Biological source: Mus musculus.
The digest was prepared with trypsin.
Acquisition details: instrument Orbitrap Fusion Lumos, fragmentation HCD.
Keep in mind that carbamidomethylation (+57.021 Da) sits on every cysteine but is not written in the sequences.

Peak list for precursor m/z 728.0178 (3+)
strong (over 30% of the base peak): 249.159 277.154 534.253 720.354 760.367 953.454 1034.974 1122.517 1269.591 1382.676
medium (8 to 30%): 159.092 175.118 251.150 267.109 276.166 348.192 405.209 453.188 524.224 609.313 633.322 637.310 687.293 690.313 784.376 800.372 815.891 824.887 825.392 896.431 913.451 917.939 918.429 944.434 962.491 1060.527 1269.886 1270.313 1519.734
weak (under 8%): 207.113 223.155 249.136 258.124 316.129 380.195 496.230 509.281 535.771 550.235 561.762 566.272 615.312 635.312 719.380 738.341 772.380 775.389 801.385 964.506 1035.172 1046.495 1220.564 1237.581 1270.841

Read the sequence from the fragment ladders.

Precursor (3+) at m/z 728.0178: neutral mass 2181.032 Da.

Series: y; read from: C-terminus; start: water plus a proton (19.018):
y1 175.118: +156.100 = R
y2 276.166: +101.048 = T
y3 405.209: +129.043 = E
y4 534.253: +129.044 = E
y5 633.322: +99.069 = V
y6 720.354: +87.032 = S
y(n) 962.491: +242.137 = a gap, perhaps E + L/I, or K + N
y(n) 1122.517: +160.026 = C(+57.02)
y(n) 1269.591: +147.074 = F
y(n) 1382.676: +113.085 = L/I
y(n) 1519.734: +137.058 = H
From: last y ion; to: whole peptide (MH+); difference: 662.30 = an unassigned stretch

b series from the N-terminal end, starting value H+ (1.007):
b2 277.154: +276.147 = a gap, perhaps L/I + Y
b3 348.192: +71.038 = A
b(n) 800.372: +452.180 = an unassigned stretch
b(n) 913.451: +113.079 = L/I
b(n) 1060.527: +147.076 = F
b(n) 1220.564: +160.037 = C(+57.02)

b 348.192 plus y 1519.734 differs from the neutral mass plus two protons by 315.12 = a gap, perhaps E + W

That gives (276.147 Da)A(315.12 Da)HLFC(242.137 Da)SVEETR; these steps do not settle the rest. L stands for leucine or isoleucine, which have the same mass.

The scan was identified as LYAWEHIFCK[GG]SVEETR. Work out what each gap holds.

- LY: calculated 276.147, observed 276.147
- WE: calculated 315.122, observed 315.12
- K[GG]: calculated 242.138, observed 242.137
Whole peptide: calculated 2181.031 Da, measured 2181.032.

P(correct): 99%
Interpreted peaks: 159.09 W immonium, 175.12 y1, 223.16 internal HI-CO, 249.16 a2, 251.15 internal HI, 258.12 internal AW, 267.11 internal EH, 276.17 y2, 277.15 b2, 316.13 internal WE, 348.19 b3, 380.20 internal EHI, 405.21 y3, 453.19 internal WEH, 524.22 internal AWEH, 534.25 y4, 561.76 y8 2+, 566.27 internal WEHI, 615.31 y5-H2O, 633.32 y5, 720.35 y6, 760.37 y11 2+, 772.38 a6, 800.37 b6, 815.89 b12-H2O 2+, 824.89 b12 2+, 825.39 b12 2+ isotope, 913.45 b7, 917.94 y13 2+, 944.43 y14-H2O 2+, 953.45 y14 2+, 962.49 y7, 1034.97 y15 2+, 1060.53 b8, 1122.52 y8, 1220.56 b9, 1269.59 y9, 1382.68 y10, 1519.73 y11